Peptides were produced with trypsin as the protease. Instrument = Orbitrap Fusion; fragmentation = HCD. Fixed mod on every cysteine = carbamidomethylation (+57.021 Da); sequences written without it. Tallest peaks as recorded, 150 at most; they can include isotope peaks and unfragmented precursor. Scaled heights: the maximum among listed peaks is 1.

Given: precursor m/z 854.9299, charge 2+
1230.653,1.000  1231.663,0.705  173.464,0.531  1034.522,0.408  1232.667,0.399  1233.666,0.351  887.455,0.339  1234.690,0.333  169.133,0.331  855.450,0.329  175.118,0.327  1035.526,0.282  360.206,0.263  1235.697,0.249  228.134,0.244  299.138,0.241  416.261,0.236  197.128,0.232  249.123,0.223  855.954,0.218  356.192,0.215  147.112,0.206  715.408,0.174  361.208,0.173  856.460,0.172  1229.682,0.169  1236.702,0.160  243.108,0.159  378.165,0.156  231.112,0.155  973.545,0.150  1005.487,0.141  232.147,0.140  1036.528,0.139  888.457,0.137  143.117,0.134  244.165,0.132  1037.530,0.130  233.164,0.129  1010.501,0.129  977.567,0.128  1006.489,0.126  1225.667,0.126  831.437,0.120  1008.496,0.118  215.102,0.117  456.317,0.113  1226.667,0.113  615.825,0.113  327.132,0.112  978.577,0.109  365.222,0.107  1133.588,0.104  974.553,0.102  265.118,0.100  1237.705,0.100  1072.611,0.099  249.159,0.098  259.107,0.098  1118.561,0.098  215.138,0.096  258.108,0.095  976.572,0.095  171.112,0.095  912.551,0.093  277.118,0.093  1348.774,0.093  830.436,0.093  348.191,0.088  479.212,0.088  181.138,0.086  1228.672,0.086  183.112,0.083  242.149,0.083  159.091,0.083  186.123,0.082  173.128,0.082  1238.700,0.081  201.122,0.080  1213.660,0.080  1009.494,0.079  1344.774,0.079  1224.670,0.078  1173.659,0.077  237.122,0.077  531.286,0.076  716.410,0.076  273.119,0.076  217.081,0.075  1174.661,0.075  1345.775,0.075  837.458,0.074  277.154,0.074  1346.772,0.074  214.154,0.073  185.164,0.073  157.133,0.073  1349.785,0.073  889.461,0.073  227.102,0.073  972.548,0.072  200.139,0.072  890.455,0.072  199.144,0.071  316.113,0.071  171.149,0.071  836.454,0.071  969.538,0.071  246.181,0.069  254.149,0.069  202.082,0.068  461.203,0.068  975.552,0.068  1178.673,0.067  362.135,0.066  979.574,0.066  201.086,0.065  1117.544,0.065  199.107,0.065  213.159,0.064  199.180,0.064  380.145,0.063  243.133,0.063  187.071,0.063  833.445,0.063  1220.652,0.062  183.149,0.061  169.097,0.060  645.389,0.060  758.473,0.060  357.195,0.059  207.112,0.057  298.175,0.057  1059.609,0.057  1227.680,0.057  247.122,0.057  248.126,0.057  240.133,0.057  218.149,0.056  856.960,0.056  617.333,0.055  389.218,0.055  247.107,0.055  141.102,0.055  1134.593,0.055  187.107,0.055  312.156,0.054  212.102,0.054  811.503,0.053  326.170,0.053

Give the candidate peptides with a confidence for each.
VDYTPVFGDAIDLQR
Conf.: high

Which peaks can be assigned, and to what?
ion	m/z
y_1	175.118
y_3	416.261
y_4	531.286
y_6	715.408
y_7	830.436
y_8	887.455
y_9	1034.522
y_10	1133.588
y_11	1230.653
y_11(2+)	615.825
b_2	215.102
b_3	378.165
b_4	479.212
b_4-18	461.203
a_2	187.107
internal-TPV	298.175
internal-DYT-18	362.135
internal-DYT	380.145
y_6 13C	716.410
y_8 13C	888.457
y_8 13C2	889.461
y_9 13C	1035.526
y_9 13C2	1036.528
y_9 13C3	1037.530
y_10 13C	1134.593
y_11 13C	1231.663
y_11 13C2	1232.667
y_11 13C3	1233.666

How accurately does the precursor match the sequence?
Calc. m/z 854.9307, error -0.9 ppm.

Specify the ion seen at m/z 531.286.
That peak, m/z 531.286, is y_4: the last 4 residues (DLQR), charge 1+.

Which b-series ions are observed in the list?
b2, b3 and b4.

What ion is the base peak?
m/z 1230.653, ion y_11, the last 11 residues (PVFGDAIDLQR), charge 1+.